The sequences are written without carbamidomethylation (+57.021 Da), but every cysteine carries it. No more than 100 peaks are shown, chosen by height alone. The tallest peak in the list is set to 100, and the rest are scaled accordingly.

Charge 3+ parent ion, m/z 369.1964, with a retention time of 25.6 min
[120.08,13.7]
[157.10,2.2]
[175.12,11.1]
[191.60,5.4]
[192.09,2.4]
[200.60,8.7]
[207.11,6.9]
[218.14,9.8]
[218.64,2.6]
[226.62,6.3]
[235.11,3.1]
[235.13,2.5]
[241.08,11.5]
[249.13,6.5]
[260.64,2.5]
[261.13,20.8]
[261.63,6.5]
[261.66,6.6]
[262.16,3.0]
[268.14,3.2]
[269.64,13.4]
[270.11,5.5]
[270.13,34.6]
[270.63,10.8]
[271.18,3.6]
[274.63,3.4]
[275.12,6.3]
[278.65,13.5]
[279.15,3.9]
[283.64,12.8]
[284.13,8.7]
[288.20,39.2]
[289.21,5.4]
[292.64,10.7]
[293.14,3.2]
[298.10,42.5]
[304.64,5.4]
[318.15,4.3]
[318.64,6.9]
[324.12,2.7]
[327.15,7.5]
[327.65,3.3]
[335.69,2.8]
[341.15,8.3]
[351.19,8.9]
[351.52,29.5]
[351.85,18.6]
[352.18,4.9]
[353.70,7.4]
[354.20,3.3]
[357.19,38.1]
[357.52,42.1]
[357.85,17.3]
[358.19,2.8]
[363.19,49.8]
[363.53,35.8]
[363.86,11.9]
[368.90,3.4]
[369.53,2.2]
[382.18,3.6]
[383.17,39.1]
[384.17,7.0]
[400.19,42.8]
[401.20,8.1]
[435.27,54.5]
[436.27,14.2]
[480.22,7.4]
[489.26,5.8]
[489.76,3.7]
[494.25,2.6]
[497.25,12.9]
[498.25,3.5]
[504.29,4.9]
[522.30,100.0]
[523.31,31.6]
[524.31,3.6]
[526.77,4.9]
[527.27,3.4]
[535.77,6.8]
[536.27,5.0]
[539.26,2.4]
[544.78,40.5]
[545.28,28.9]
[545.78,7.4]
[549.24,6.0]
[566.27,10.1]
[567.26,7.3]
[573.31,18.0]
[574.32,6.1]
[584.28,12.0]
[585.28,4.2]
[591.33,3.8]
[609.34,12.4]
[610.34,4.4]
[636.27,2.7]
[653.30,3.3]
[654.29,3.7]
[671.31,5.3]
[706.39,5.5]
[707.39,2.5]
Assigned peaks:
- 175.12: y1
- 288.20: y2
- 435.27: y3
- 218.14: y3(2+)
- 522.30: y4
- 261.66: y4(2+)
- 609.34: y5
- 706.39: y6
- 353.70: y6(2+)
- 489.26: y8(2+)
- 400.19: b3
- 200.60: b3(2+)
- 497.25: b4
- 249.13: b4(2+)
- 584.28: b5
- 292.64: b5(2+)
- 671.31: b6
- 271.18: y2-NH3
- 504.29: y4-H2O
- 591.33: y5-H2O
- 268.14: b2-NH3
- 382.18: b3-H2O
- 383.17: b3-NH3
- 191.60: b3-H2O(2+)
- 192.09: b3-NH3(2+)
- 480.22: b4-NH3
- 566.27: b5-H2O
- 567.26: b5-NH3
- 283.64: b5-H2O(2+)
- 284.13: b5-NH3(2+)
- 653.30: b6-H2O
- 654.29: b6-NH3
- 327.15: b6-H2O(2+)
- 363.19: p-H2O(3+)
- 207.11: internal SF-CO
- 235.11: internal SF
- 120.08: imm. F
- 218.64: y3(2+) 13C
- 262.16: y4(2+) 13C
- 289.21: y2 13C
- 293.14: b5(2+) 13C
- 327.65: b6-H2O(2+) 13C
- 354.20: y6(2+) 13C
- 363.53: p-H2O(3+) 13C
- 363.86: p-H2O(3+) 13C2
- 384.17: b3-NH3 13C
- 401.20: b3 13C
- 436.27: y3 13C
- 489.76: y8(2+) 13C
- 498.25: b4 13C
- 523.31: y4 13C
- 524.31: y4 13C2
- 585.28: b5 13C
- 610.34: y5 13C
- 707.39: y6 13C
Candidate: QRDPSSFLR (almost certain)
Modifications: none; Theoretical neutral mass: 1104.5676 Da; Precursor mass error: -0.2 ppm; Bonds covered: 7 of 8; Neutral mass: 1104.567 Da; Order not shown by the fragments: R2-D3

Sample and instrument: Experimental condition: run type: standard. Acquired with HCD fragmentation. No biological sample was used; the peptides were synthesised.